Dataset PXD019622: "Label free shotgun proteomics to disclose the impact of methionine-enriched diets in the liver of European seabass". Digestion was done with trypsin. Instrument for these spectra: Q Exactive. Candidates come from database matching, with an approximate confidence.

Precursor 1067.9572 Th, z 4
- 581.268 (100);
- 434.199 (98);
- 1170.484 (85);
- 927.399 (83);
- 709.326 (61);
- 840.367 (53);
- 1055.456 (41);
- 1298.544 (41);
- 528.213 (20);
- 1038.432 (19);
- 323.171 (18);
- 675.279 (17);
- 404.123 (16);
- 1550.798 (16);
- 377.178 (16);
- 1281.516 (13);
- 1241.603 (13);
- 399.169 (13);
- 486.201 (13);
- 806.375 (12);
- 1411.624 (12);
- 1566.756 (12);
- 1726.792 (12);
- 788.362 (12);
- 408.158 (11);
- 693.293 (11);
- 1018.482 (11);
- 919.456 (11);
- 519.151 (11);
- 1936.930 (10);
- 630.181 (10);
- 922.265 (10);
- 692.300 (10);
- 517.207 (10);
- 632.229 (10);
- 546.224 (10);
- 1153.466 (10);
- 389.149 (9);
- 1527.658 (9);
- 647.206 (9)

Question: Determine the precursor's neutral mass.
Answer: In daltons, 4267.800, from (m/z − 1.00728) × 4.

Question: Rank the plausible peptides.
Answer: EGVMEFLLANHPLDC(+57.02)PIC(+57.02)DQGGEC(+57.02)DLQDQSMQFGSDR, very strong, 99%

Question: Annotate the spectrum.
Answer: y5 = 581.268; y4 = 434.199; y10 = 1170.484; y8 = 927.399; y6 = 709.326; y7 = 840.367; y9 = 1055.456; y11 = 1298.544; b5-H2O = 528.213; y9-NH3 = 1038.432; b6-H2O = 675.279; internal C(+57.02)DQ = 404.123; y3 = 377.178; y11-NH3 = 1281.516; b11 = 1241.603; b4-H2O = 399.169; internal PLDC(+57.02) = 486.201; b7 = 806.375; y12 = 1411.624; b14 = 1566.756; b15 = 1726.792; b7-H2O = 788.362; internal MEF = 408.158; b6 = 693.293; b8 = 919.456; b17 = 1936.930; y6-NH3 = 692.300; internal IC(+57.02)DQ = 517.207; b5 = 546.224; y10-NH3 = 1153.466; internal LDC(+57.02) = 389.149